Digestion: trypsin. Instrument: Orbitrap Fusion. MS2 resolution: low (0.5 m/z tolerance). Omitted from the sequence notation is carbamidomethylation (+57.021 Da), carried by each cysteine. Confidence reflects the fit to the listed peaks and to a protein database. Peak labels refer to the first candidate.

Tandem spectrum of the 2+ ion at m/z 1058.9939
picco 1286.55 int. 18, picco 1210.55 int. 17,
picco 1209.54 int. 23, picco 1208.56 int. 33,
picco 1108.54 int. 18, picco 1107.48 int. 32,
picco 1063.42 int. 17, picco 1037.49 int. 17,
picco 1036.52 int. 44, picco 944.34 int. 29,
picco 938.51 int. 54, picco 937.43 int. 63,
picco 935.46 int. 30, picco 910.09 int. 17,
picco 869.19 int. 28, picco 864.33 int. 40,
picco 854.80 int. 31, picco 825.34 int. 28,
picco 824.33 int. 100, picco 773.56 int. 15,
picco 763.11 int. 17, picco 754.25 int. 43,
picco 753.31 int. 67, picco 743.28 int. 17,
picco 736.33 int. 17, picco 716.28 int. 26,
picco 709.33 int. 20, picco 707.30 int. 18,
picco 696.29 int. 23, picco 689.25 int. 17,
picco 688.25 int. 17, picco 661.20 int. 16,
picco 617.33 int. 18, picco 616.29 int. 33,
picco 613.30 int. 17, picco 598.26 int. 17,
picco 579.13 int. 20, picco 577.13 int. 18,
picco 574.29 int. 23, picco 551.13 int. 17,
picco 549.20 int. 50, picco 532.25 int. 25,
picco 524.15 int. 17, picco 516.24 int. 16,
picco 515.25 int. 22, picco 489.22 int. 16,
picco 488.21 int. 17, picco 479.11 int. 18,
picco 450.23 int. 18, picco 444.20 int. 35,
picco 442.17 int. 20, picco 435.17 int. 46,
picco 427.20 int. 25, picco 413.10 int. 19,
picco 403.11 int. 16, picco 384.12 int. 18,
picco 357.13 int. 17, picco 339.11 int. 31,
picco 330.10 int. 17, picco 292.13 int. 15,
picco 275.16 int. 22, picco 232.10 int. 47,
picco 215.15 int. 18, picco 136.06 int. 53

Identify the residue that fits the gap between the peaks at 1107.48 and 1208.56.
The distance between the peaks is 101.08, which fits the residue mass of threonine (T), 101.05.

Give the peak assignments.
* 136.06 = immonium Y
* 275.16 = y3
* 435.17 = y4
* 450.23 = b4
* 479.11 = a5
* 532.25 = y5-NH3
* 549.20 = y5
* 577.13 = b6-NH3
* 696.29 = y6
* 736.33 = y7-NH3
* 753.31 = y7
* 824.33 = y8
* 825.34 = y8 M+1
* 937.43 = y9
* 1036.52 = y10
* 1037.49 = y10 M+1
* 1063.42 = b10-H2O
* 1107.48 = y11
* 1108.54 = y11 M+1
* 1208.56 = y12
* 1209.54 = y12 M+1

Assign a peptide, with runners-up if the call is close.
TGYQGSEWTAVIAGFNCGAK
Probability: 99%